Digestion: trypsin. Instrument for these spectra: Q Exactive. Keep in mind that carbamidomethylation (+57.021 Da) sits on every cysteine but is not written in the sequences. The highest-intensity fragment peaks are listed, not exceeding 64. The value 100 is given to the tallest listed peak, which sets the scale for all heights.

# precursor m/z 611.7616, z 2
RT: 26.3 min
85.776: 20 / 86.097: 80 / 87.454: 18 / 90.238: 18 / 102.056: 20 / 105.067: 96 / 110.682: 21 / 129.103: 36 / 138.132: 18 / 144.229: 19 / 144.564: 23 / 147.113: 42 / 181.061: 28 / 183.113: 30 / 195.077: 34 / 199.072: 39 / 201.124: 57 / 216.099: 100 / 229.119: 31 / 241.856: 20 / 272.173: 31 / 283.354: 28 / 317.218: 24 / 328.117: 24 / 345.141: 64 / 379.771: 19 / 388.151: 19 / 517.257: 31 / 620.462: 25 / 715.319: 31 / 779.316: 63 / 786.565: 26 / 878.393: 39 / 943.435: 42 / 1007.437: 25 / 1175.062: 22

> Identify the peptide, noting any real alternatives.
SQEVM[Oxidation]DMNPR
Probability correct: 0.95
Alternatives: SQEVMDM[Oxidation]NPR 0.05
These differ only in where the modification sits.

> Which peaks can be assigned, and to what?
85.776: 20 ? / 86.097: 80 ? / 87.454: 18 ? / 90.238: 18 ? / 102.056: 20 imm E / 105.067: 96 ? / 110.682: 21 ? / 129.103: 36 ? / 138.132: 18 ? / 144.229: 19 ? / 144.564: 23 ? / 147.113: 42 ? / 181.061: 28 ? / 183.113: 30 ? / 195.077: 34 ? / 199.072: 39 b2-NH3+ / 201.124: 57 ? / 216.099: 100 b2+ / 229.119: 31 ? / 241.856: 20 ? / 272.173: 31 y2+ / 283.354: 28 ? / 317.218: 24 ? / 328.117: 24 b3-NH3+ / 345.141: 64 b3+ / 379.771: 19 ? / 388.151: 19 ? / 517.257: 31 y4+ / 620.462: 25 ? / 715.319: 31 y6-CH4SO+ / 779.316: 63 y6+ / 786.565: 26 ? / 878.393: 39 y7+ / 943.435: 42 y8-CH4SO+ / 1007.437: 25 y8+ / 1175.062: 22 ?

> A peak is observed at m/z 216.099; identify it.
Ion: b2+. m/z: 216.099. Corresponds to the first 2 residues (SQ), charge 1+.